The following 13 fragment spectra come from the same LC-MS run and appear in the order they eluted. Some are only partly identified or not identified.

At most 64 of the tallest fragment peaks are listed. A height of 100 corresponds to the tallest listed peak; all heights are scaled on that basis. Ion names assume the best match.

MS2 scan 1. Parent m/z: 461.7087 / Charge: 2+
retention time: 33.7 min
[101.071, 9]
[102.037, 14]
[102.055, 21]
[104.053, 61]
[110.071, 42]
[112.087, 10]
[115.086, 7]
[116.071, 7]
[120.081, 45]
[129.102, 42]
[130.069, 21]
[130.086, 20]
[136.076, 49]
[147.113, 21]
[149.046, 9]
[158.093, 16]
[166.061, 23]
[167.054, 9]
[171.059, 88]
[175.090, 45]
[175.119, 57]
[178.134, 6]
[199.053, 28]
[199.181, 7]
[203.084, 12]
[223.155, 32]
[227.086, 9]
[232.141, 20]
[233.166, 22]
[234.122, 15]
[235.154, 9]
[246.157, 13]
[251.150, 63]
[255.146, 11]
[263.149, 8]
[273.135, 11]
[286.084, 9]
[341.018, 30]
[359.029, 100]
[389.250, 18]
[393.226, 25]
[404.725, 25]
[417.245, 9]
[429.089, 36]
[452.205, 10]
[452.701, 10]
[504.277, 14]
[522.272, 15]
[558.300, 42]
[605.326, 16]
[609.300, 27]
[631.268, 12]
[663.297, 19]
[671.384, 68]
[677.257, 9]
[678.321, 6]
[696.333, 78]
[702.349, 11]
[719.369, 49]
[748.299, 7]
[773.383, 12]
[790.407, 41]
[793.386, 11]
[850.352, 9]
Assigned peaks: no ion series assigned
Match: no peptide assigned

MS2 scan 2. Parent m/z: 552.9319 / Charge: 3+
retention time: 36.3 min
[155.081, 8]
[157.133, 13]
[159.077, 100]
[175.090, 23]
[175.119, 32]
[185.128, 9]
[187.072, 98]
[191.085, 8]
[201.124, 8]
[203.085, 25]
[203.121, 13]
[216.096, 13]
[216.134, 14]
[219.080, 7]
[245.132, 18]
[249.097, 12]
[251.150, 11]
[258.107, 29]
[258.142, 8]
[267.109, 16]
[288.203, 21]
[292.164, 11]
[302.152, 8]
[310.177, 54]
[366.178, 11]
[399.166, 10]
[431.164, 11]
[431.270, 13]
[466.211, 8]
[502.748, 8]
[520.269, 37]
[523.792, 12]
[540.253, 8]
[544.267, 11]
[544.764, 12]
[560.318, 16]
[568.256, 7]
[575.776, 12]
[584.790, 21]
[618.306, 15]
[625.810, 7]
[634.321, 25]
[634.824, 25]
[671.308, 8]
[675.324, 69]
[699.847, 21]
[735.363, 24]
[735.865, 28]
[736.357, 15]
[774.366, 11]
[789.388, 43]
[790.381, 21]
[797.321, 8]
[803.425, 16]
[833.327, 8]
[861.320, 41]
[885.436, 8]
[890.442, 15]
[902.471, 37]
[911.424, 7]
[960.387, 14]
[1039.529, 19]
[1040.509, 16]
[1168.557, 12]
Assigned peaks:
m/z 431.270: y3
m/z 560.318: y4
m/z 789.388: y6
m/z 902.471: y7
m/z 1039.529: y8
m/z 520.269: y8^2
m/z 1168.557: y9
m/z 584.790: y9^2
m/z 634.321: y10^2
m/z 699.847: y11^2
m/z 735.363: y12^2
m/z 187.072: b2
m/z 258.107: b3
m/z 885.436: y7-NH3
m/z 575.776: y9-H2O^2
m/z 625.810: y10-NH3^2
m/z 159.077: a2
m/z 175.090: int(AM-CO)
m/z 203.085: int(AM)
m/z 249.097: int(EH-H2O)
m/z 251.150: int(HL)
m/z 267.109: int(EH)
m/z 302.152: int(AMV)
m/z 366.178: int(VEH)
m/z 634.824: y10^2 13C
m/z 735.865: y12^2 13C
Match: GEAMVEHLNDEQRK with an M+1 precursor (99%)

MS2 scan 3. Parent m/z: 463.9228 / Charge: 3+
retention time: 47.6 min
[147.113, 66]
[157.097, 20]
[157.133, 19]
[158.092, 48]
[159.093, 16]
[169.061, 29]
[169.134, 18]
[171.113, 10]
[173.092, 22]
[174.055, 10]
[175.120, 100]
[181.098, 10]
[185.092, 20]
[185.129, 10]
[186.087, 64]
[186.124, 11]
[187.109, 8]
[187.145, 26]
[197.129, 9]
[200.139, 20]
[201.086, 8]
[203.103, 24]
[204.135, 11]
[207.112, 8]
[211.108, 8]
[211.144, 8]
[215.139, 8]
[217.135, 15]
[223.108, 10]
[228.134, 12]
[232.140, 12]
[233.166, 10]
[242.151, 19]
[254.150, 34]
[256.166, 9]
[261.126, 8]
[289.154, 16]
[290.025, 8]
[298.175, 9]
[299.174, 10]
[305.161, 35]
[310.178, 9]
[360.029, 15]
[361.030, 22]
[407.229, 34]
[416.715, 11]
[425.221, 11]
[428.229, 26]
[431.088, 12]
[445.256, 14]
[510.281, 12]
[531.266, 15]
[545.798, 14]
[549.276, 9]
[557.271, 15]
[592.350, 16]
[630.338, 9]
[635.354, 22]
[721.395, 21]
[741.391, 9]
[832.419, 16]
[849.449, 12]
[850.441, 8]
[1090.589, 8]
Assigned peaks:
m/z 147.113: y1
m/z 310.178: y2
m/z 407.229: y3
m/z 592.350: y5
m/z 721.395: y6
m/z 849.449: y7
m/z 425.221: y7^2
m/z 510.281: y9^2
m/z 1090.589: y10
m/z 545.798: y10^2
m/z 186.087: b2
m/z 299.174: b3
m/z 832.419: y7-NH3
m/z 416.715: y7-NH3^2
m/z 169.061: b2-NH3
m/z 158.092: a2
m/z 242.151: int(IAG)
Match: ANIAGLQEGKPYK with an M+1 precursor (99%)

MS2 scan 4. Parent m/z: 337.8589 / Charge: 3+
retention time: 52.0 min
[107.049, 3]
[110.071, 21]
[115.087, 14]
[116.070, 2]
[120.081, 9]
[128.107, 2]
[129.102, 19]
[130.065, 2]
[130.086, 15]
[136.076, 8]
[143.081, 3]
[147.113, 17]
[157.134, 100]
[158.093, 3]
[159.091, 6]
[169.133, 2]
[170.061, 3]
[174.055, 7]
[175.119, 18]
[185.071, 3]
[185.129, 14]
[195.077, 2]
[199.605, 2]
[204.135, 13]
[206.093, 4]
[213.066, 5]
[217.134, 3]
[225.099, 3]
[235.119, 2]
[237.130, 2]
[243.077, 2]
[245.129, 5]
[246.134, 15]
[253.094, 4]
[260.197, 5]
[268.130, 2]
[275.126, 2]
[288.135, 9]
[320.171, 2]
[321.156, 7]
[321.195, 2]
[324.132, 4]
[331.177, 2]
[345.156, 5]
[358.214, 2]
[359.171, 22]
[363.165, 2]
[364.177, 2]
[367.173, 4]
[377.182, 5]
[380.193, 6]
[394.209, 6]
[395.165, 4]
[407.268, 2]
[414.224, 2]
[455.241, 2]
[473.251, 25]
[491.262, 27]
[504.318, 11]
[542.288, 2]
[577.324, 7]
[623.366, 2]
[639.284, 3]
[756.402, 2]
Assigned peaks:
m/z 147.113: y1
m/z 260.197: y2
m/z 407.268: y3
m/z 204.135: y3^2
m/z 504.318: y4
m/z 414.224: y6^2
m/z 185.129: b2
m/z 129.102: y1-H2O
m/z 130.086: y1-NH3
m/z 157.134: a2
m/z 217.134: int(PF-CO)
m/z 245.129: int(PF)
m/z 324.132: int(H(cam)E)
m/z 358.214: int(PFL)
m/z 110.071: imm. H
m/z 120.081: imm. F
Match: ALH(cam)EPFLK (55%); else ALHE(cam)PFLK (5%); else other (40%)

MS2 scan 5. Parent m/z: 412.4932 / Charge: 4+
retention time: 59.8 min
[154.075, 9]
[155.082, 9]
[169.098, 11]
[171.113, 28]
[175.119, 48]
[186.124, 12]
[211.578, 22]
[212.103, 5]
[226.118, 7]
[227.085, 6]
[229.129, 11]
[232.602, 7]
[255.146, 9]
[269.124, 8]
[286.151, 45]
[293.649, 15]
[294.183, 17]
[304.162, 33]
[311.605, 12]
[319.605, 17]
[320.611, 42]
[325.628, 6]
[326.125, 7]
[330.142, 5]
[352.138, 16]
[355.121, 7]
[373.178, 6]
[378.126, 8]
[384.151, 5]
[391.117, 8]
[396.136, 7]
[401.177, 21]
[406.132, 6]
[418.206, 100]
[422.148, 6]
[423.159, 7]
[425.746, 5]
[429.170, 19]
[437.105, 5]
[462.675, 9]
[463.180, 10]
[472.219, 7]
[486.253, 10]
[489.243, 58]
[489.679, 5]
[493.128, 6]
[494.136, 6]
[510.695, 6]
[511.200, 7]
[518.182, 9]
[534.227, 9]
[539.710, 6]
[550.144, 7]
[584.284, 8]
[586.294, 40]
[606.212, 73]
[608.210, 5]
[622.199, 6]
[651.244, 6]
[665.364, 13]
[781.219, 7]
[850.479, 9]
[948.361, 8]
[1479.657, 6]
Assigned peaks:
m/z 294.183: y2
m/z 665.364: y6
m/z 850.479: y7
m/z 425.746: y7^2
m/z 486.253: b4
Match: LDKEVVIK(cam)SNAVFK (40%); else other (60%)

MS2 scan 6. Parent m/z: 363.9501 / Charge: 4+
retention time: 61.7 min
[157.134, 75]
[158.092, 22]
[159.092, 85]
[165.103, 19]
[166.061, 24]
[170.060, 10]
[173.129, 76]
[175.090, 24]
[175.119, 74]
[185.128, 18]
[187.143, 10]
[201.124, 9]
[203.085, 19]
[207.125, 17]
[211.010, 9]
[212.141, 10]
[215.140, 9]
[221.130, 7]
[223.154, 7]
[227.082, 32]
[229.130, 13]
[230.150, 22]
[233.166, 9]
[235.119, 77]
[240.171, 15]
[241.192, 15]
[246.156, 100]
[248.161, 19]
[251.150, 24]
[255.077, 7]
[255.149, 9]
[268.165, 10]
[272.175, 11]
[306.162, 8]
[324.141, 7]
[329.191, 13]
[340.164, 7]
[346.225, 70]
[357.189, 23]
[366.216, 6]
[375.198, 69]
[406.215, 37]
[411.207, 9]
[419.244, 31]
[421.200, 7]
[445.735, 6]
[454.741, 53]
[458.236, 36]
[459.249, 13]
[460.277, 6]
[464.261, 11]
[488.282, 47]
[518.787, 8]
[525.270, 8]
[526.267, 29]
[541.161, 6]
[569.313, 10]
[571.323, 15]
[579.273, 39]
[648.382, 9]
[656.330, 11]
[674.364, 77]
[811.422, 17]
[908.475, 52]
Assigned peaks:
m/z 175.119: y1
m/z 246.156: y2
m/z 375.198: y3
m/z 488.282: y4
m/z 674.364: y5
m/z 811.422: y6
m/z 406.215: y6^2
m/z 908.475: y7
m/z 454.741: y7^2
m/z 518.787: y8^2
m/z 569.313: y9^2
m/z 203.085: b2
m/z 158.092: y1-NH3
m/z 229.130: y2-NH3
m/z 357.189: y3-H2O
m/z 445.735: y7-H2O^2
m/z 175.090: a2
m/z 157.134: int(AL-CO)
m/z 185.128: int(AL)
m/z 187.143: int(LT-CO)
m/z 207.125: int(PH-CO)
m/z 212.141: int(TK-H2O)
m/z 215.140: int(LT)
m/z 230.150: int(TK)
m/z 235.119: int(PH)
m/z 421.200: int(PHW)
m/z 464.261: int(TKPH)
m/z 159.092: imm. W
Match: MALTKPHWIEAR (99%)

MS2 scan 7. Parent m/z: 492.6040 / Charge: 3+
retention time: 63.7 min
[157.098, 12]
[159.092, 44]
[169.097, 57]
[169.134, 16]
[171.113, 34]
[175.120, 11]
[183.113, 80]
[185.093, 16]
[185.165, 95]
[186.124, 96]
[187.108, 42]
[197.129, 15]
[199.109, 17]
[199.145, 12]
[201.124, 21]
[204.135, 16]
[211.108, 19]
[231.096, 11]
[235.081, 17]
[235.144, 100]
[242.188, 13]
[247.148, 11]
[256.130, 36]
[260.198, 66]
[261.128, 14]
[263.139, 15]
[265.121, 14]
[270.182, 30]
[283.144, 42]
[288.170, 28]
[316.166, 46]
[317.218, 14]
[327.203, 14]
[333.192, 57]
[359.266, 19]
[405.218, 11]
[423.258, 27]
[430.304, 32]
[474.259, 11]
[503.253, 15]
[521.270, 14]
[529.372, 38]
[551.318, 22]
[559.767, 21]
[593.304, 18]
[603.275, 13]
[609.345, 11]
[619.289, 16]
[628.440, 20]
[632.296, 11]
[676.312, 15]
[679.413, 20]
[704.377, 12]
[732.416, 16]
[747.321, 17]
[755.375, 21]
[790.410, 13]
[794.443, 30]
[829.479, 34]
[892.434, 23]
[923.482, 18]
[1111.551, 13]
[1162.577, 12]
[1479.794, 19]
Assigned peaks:
m/z 260.198: y2
m/z 359.266: y3
m/z 430.304: y4
m/z 529.372: y5
m/z 628.440: y6
m/z 632.296: b5
m/z 747.321: b6
m/z 242.188: y2-H2O
m/z 256.130: b2-NH3
Match: SK(cam)TEEDTVVAVLK (55%); else (cam)-SKTEEDTVVAVLK (10%); else other (35%)

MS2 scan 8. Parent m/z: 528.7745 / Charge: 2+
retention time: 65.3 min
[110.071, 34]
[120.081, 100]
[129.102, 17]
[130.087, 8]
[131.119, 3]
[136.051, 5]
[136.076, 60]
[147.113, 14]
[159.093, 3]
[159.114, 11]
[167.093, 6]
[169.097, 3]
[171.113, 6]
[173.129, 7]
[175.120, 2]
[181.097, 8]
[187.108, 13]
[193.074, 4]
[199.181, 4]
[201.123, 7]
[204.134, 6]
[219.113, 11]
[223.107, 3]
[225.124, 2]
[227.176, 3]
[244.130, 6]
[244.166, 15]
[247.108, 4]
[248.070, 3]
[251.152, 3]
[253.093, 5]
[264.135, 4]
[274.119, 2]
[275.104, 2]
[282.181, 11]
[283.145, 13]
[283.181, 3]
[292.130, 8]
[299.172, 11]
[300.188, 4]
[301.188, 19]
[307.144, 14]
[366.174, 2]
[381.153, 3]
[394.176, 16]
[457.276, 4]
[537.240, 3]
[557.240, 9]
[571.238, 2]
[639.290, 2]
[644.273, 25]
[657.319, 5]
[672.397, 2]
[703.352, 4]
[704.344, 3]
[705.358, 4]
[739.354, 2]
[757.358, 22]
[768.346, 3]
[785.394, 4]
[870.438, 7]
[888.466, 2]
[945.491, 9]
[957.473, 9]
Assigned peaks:
m/z 147.113: y1
m/z 307.144: y2
m/z 394.176: y3
m/z 557.240: y4
m/z 644.273: y5
m/z 757.358: y6
m/z 870.438: y7
m/z 957.473: y8
m/z 187.108: b2
m/z 129.102: y1-H2O
m/z 130.087: y1-NH3
m/z 169.097: b2-H2O
m/z 282.181: b3-H2O
m/z 159.114: a2
m/z 136.076: imm. Y
Match: VSILSYSC(cam)K (99%)

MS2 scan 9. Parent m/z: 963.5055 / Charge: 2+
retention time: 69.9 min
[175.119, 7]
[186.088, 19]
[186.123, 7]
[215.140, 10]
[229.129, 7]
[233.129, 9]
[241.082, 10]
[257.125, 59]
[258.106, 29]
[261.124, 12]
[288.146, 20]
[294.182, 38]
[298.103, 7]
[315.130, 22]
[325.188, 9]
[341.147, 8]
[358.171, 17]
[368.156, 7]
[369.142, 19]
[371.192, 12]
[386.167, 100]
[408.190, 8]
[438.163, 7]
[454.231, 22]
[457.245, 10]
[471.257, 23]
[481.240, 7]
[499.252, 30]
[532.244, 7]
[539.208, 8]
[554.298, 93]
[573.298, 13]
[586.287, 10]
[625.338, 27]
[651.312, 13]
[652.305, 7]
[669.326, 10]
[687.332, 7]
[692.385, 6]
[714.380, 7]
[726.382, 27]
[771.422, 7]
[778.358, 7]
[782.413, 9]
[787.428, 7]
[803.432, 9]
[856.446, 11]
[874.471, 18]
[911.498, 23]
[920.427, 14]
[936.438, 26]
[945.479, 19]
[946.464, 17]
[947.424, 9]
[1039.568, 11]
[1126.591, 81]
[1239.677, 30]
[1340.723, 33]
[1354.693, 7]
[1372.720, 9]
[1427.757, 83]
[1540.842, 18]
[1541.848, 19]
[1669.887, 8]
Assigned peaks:
m/z 294.182: y2
m/z 457.245: y3
m/z 554.298: y4
m/z 625.338: y5
m/z 726.382: y6
m/z 911.498: y7
m/z 1039.568: y8
m/z 1126.591: y9
m/z 1239.677: y10
m/z 1340.723: y11
m/z 1427.757: y12
m/z 714.380: y12^2
m/z 1540.842: y13
m/z 1669.887: y14
m/z 257.125: b3
m/z 386.167: b4
m/z 499.252: b5
m/z 586.287: b6
m/z 687.332: b7
m/z 1372.720: b13
m/z 368.156: b4-H2O
m/z 369.142: b4-NH3
m/z 481.240: b5-H2O
m/z 669.326: b7-H2O
m/z 782.413: b8-H2O
m/z 1354.693: b13-H2O
m/z 229.129: a3
m/z 358.171: a4
m/z 471.257: a5
m/z 186.088: int(GQ)
m/z 215.140: int(TI)
m/z 233.129: int(PY-CO)
m/z 258.106: int(QE)
m/z 261.124: int(PY)
m/z 315.130: int(GQE)
m/z 371.192: int(QEI)
m/z 408.190: int(PYF)
m/z 1541.848: y13 13C
Match: AGQEISTISQK(cam)TAPYFK (75%); else other (25%)

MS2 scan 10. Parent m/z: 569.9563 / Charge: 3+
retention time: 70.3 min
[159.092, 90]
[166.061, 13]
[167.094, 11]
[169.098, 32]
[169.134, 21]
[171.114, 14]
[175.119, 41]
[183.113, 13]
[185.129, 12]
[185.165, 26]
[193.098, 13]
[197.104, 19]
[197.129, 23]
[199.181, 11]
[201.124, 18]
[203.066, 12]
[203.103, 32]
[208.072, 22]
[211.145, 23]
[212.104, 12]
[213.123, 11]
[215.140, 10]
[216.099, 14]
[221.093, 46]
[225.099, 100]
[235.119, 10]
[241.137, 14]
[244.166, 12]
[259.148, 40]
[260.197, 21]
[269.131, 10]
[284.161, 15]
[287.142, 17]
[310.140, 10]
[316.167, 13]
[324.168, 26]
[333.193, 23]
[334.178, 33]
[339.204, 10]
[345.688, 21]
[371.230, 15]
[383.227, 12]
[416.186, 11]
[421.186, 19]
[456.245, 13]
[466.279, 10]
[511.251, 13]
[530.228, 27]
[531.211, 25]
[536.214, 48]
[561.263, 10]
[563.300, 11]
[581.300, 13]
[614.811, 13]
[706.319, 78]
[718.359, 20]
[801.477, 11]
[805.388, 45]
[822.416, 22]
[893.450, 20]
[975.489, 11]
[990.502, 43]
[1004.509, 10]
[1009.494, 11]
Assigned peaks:
m/z 333.193: y2
m/z 822.416: y6
m/z 893.450: y7
m/z 990.502: y8
m/z 225.099: b2
m/z 324.168: b3
m/z 581.300: b5
m/z 718.359: b6
m/z 614.811: b11^2
m/z 316.167: y2-NH3
m/z 805.388: y6-NH3
m/z 563.300: b5-H2O
m/z 197.104: a2
m/z 511.251: int(PALND)
m/z 159.092: imm. W
Match: SHVSK(ac)HPALNDFWK (90%)

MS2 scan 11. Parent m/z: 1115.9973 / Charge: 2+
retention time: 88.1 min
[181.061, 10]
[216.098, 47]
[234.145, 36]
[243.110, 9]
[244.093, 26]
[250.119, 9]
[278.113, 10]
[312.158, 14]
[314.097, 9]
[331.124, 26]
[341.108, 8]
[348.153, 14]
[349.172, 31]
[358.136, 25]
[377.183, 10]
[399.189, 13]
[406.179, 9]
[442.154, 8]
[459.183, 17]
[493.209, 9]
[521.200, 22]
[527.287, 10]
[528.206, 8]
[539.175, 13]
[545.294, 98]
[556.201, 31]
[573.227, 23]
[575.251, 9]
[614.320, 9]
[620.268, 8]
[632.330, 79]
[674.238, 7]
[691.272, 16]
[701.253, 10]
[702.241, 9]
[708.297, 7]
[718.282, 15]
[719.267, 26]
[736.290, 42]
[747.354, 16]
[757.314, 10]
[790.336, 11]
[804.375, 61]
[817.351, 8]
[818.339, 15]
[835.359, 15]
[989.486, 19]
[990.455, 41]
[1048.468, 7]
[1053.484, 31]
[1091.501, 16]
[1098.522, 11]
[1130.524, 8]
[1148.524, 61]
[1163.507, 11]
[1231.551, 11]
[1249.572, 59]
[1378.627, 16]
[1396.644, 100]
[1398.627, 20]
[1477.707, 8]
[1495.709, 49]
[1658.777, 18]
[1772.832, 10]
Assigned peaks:
m/z 234.145: y2
m/z 349.172: y3
m/z 545.294: y5
m/z 632.330: y6
m/z 747.354: y7
m/z 804.375: y8
m/z 990.455: y9
m/z 1091.501: y10
m/z 1148.524: y11
m/z 1249.572: y12
m/z 1396.644: y13
m/z 1495.709: y14
m/z 1658.777: y15
m/z 216.098: b2
m/z 331.124: b3
m/z 459.183: b4
m/z 573.227: b5
m/z 736.290: b6
m/z 835.359: b7
m/z 527.287: y5-H2O
m/z 614.320: y6-H2O
m/z 1130.524: y11-H2O
m/z 1231.551: y12-H2O
m/z 1378.627: y13-H2O
m/z 1477.707: y14-H2O
m/z 314.097: b3-NH3
m/z 442.154: b4-NH3
m/z 556.201: b5-NH3
m/z 718.282: b6-H2O
m/z 719.267: b6-NH3
m/z 817.351: b7-H2O
m/z 818.339: b7-NH3
m/z 708.297: a6
m/z 243.110: int(QN)
m/z 244.093: int(QD)
m/z 250.119: int(NY-CO)
m/z 278.113: int(NY)
m/z 312.158: int(PVD)
m/z 358.136: int(DQN)
m/z 377.183: int(NYV)
m/z 399.189: int(DSPV)
m/z 521.200: int(DQNY)
Match: SQDQNYVFTGTWGDSPVDSK (99%)

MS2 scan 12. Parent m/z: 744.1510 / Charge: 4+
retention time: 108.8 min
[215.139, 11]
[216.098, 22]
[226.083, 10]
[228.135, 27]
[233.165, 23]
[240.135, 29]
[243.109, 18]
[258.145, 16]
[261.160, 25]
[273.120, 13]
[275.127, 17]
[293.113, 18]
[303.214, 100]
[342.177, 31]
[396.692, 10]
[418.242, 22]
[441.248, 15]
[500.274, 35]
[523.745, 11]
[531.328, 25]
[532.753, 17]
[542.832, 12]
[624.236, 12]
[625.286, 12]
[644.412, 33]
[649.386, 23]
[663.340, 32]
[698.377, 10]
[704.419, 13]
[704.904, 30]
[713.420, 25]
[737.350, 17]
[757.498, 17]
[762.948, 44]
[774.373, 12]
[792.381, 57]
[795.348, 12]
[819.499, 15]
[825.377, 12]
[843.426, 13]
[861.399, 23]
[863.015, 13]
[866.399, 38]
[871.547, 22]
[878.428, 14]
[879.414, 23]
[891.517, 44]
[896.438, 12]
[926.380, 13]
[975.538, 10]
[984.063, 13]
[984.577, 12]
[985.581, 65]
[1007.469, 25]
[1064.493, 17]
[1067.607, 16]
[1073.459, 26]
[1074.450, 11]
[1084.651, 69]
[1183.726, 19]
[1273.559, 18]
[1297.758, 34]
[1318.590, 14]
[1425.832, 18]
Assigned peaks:
m/z 303.214: y2
m/z 418.242: y3
m/z 531.328: y4
m/z 644.412: y5
m/z 757.498: y6
m/z 871.547: y7
m/z 985.581: y8
m/z 1084.651: y9
m/z 542.832: y9^2
m/z 1183.726: y10
m/z 1297.758: y11
m/z 649.386: y11^2
m/z 1425.832: y12
m/z 713.420: y12^2
m/z 762.948: y13^2
m/z 819.499: y14^2
m/z 863.015: y15^2
m/z 891.517: y16^2
m/z 984.063: y18^2
m/z 258.145: b2
m/z 500.274: b4
m/z 663.340: b5
m/z 792.381: b6
m/z 396.692: b6^2
m/z 879.414: b7
m/z 1007.469: b8
m/z 1064.493: b9
m/z 532.753: b9^2
m/z 625.286: b11^2
m/z 1067.607: y9-NH3
m/z 704.419: y12-H2O^2
m/z 704.904: y12-NH3^2
m/z 975.538: y18-NH3^2
m/z 240.135: b2-H2O
m/z 774.373: b6-H2O
m/z 861.399: b7-H2O
m/z 523.745: b9-H2O^2
m/z 1318.590: b12-H2O
m/z 216.098: int(SQ)
m/z 228.135: int(VQ)
m/z 243.109: int(QN)
m/z 273.120: int(SQG)
m/z 293.113: int(EY)
m/z 342.177: int(VQN)
m/z 441.248: int(VQNV)
Match: (ac)-KSLEYESQGQGSIVQNVVNNLIIDKR (90%)

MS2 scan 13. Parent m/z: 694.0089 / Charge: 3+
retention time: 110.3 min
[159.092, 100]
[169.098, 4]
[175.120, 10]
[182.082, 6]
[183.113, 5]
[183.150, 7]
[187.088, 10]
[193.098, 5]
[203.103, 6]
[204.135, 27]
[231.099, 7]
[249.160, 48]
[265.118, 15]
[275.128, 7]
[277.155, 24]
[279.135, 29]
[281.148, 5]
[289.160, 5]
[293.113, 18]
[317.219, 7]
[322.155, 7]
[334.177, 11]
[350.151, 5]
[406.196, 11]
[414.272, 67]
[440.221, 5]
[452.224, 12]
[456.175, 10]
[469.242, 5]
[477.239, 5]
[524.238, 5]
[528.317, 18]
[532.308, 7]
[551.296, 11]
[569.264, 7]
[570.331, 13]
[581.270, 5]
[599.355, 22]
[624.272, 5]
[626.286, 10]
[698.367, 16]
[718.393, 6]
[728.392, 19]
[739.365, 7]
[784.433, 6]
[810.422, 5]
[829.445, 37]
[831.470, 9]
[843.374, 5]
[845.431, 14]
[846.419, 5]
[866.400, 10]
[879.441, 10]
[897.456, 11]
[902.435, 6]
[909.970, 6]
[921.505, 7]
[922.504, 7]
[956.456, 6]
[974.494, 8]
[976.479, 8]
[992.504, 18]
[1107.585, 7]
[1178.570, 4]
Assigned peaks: no ion series assigned
Match: unassigned

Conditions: The sample comes from Bombyx mori. Protein digestion was performed with trypsin. Run on Orbitrap Exploris 480, fragmented with HCD.